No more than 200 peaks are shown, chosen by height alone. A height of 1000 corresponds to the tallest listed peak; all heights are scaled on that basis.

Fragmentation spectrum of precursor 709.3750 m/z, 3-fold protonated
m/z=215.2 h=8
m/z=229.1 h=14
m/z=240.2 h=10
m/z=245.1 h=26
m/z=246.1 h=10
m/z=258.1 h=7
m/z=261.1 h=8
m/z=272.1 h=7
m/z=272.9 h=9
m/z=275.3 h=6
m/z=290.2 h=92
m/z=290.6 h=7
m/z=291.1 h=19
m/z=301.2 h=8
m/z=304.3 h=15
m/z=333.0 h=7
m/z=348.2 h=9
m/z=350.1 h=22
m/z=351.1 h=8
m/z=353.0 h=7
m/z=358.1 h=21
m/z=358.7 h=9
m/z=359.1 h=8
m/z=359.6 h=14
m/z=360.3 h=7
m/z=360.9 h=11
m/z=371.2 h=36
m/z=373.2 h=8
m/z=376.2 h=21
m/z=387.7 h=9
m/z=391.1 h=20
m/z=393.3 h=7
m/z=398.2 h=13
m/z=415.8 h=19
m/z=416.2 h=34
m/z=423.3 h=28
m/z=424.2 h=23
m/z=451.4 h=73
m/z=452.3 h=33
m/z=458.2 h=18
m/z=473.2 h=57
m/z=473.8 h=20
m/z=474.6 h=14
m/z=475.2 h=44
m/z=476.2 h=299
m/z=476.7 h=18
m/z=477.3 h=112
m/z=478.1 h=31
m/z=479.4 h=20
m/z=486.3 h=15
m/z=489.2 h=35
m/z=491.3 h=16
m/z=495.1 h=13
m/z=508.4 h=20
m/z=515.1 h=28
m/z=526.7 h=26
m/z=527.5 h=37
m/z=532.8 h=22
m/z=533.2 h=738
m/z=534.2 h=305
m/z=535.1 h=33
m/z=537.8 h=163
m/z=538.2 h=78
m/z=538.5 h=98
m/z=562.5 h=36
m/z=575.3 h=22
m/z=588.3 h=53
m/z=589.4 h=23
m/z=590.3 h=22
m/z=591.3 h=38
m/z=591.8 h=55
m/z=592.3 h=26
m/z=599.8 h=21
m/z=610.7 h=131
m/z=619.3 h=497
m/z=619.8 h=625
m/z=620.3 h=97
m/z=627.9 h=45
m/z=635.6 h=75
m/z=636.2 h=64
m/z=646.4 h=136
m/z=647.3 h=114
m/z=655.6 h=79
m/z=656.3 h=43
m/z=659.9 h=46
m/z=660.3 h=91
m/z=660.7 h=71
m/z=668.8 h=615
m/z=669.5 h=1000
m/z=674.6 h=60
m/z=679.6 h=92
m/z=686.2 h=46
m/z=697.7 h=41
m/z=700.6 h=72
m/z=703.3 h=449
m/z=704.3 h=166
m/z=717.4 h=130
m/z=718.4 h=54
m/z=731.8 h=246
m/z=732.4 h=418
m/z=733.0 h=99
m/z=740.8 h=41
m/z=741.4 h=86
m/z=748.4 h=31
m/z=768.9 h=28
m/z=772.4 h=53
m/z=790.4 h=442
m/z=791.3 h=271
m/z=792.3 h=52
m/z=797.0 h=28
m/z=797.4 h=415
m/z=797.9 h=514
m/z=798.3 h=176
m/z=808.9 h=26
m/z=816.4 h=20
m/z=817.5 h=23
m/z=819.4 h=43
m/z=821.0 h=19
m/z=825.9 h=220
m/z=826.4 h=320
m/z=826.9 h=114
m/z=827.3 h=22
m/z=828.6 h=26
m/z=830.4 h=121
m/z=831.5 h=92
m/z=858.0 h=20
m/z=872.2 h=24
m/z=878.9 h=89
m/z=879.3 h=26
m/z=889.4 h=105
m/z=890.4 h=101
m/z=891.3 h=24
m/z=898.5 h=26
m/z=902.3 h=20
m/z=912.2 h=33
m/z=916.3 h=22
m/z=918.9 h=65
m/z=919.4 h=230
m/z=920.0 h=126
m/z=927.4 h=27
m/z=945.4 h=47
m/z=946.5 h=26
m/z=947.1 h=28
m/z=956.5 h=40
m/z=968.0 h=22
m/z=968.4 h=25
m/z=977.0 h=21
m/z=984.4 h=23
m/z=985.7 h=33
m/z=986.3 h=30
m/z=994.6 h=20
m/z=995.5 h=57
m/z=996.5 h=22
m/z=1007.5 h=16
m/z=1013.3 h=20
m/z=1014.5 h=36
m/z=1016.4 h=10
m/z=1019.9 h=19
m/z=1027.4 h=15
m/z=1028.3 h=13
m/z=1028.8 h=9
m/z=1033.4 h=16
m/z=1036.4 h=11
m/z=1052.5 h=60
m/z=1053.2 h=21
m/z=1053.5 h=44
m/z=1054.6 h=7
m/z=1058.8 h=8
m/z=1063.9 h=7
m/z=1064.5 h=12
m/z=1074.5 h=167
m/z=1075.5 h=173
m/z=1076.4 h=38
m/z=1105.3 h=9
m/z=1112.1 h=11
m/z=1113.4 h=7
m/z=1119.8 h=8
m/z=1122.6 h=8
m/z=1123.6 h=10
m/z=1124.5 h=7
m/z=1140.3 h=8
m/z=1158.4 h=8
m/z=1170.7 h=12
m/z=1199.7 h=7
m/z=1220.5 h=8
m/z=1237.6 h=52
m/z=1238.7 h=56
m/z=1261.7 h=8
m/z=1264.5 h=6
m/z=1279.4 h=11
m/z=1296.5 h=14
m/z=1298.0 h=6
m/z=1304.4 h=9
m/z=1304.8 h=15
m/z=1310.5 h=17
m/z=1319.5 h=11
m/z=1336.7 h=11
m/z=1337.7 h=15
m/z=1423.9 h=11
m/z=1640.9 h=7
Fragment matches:
290.2  y2 +DR
476.2  y3 +W
533.2  y4 +G
646.4  y5 +L
703.3  y6 +G
790.4  y7 +S
889.4  y8 +V
1052.5  y9 +Y
526.7  y9(2+)
591.3  y10(2+) +E
376.2  b1 +(tmtpro)-A
588.3  b3 +VL
717.4  b4 +E
830.4  b5 +I
1074.5  b7 +DE
537.8  b7(2+)
1237.6  b8 +Y
619.8  b8(2+)
668.8  b9(2+) +V
740.8  b11(2+) +SG
797.9  b12(2+) +L
825.9  b13(2+) +G
919.4  b14(2+) +W
731.8  b11-H2O(2+)
660.3  b9-H2O(2+) or b9-NH3(2+)
534.2  y4 iso1
589.4  b3 iso1
704.3  y6 iso1
718.4  b4 iso1
791.3  y7 iso1
Putative peptide: (tmtpro)-AVLEIDEYVSGLGWDR - near certain
Calculated mass: 2125.1016 Da
Precursor mass error: +0.7 ppm
Intensity explained: 45%
Bond coverage: 13 of 15
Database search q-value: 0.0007
Source protein: Uncharacterized protein (KY5_5325c, A0A291QFW0)
Observed mass: 2125.103 Da
Residues whose order the peaks leave open: V2-L3, D15-R16

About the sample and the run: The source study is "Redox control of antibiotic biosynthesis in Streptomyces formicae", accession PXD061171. Biological source: Streptomyces formicae. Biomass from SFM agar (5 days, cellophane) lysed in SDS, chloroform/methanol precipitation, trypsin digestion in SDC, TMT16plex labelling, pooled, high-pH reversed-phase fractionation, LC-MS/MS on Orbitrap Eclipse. Digest: trypsin. How were the spectra acquired? On Orbitrap Eclipse, using CID. Fragment masses are of low resolution, good to about 0.5 m/z.